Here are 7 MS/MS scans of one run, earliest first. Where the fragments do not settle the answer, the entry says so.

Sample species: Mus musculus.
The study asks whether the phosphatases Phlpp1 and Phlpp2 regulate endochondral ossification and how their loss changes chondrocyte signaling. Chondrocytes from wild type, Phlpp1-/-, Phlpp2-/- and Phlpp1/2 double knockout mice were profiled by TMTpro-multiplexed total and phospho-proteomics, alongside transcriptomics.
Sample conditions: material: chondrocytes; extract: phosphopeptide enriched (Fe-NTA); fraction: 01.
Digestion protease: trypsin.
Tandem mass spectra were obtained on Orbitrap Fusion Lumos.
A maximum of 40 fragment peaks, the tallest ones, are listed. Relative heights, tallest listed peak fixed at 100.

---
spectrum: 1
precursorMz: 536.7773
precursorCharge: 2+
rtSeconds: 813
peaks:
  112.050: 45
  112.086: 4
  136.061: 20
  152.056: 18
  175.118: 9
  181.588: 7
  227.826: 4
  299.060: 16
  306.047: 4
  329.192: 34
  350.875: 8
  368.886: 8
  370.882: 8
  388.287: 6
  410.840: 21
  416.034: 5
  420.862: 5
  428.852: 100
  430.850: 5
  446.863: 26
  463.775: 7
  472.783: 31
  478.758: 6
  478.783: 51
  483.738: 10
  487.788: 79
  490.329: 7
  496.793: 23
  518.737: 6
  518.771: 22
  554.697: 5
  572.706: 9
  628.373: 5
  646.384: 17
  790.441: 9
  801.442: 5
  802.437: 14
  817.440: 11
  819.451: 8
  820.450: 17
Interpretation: [+304.2071]-VGAGGT[+79.9663]AR, probability 30%
Peak labels: precursor-H3PO4++ 487.788, y3-H3PO4 329.192, b5 646.384, y1 175.118, b5-H2O 628.373, immonium R-NH3 112.086

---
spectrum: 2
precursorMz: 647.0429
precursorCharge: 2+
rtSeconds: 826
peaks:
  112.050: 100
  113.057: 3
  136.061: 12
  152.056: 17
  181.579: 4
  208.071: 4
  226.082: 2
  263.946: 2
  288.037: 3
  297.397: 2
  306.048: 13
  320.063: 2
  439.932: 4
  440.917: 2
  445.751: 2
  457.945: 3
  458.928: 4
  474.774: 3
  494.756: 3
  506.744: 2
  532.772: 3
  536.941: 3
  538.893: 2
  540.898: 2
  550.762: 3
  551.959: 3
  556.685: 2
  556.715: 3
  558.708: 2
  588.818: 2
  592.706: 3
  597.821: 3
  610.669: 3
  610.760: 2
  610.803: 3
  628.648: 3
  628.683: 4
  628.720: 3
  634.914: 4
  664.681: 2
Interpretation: unassigned

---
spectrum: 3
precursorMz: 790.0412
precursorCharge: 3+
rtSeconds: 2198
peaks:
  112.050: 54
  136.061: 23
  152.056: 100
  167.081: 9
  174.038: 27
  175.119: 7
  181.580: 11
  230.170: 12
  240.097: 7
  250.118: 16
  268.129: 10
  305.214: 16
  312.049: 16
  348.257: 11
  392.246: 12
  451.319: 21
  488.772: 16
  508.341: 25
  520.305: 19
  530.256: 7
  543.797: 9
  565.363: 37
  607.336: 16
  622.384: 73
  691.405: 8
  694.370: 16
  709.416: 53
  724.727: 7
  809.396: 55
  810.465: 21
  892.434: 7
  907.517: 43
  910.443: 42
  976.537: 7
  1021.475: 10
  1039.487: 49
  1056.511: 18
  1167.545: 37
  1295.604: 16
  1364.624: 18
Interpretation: no peptide assigned

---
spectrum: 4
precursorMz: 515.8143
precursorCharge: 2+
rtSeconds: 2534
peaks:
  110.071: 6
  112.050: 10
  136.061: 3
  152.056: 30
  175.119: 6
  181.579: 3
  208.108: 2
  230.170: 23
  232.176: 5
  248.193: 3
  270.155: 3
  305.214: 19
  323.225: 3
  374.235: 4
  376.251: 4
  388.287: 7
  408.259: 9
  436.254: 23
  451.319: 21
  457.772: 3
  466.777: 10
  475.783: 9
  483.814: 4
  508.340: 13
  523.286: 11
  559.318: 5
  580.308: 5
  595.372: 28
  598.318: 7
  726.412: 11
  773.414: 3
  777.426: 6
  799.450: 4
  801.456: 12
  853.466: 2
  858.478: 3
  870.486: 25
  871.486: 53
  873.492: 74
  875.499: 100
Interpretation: unknown

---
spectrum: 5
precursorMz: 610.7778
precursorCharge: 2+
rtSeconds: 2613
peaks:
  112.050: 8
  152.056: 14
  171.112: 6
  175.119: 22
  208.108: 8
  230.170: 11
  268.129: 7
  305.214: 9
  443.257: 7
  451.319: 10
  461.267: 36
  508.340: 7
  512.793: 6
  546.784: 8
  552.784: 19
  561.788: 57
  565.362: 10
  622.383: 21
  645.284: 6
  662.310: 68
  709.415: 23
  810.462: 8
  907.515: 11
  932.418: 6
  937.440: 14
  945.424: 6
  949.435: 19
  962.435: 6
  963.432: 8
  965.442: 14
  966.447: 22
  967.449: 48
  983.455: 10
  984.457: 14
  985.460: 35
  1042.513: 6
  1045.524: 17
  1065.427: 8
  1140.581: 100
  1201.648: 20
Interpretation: [+304.2071]-SS[+79.9663]PC[+57.0215]MVR, probability 35%; or [+304.2071]-S[+79.9663]SPC[+57.0215]MVR, probability 10%
Peak labels, assuming the first: y5 662.310, precursor-H3PO4++ 561.788, b2-H3PO4 461.267, y1 175.119, tag ion 305.214, y5-NH3 645.284

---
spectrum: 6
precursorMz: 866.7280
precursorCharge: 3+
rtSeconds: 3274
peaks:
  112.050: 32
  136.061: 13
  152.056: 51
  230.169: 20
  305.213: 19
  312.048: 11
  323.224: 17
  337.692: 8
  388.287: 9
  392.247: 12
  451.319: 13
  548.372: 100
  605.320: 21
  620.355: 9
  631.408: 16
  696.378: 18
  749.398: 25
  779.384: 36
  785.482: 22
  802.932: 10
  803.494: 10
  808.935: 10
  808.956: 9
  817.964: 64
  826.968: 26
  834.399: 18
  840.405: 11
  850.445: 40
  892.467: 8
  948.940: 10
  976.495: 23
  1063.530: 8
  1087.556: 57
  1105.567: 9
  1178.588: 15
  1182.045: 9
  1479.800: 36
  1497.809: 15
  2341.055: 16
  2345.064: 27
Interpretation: unknown

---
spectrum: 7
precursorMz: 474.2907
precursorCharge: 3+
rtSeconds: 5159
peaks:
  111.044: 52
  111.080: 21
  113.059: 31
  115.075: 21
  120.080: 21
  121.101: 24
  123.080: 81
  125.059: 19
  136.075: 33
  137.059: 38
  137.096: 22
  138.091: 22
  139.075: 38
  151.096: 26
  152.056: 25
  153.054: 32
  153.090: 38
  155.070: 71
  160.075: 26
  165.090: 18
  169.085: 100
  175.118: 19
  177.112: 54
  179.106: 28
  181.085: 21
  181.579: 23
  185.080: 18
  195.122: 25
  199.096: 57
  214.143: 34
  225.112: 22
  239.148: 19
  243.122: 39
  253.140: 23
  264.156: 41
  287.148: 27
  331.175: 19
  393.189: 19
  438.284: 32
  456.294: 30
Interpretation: none found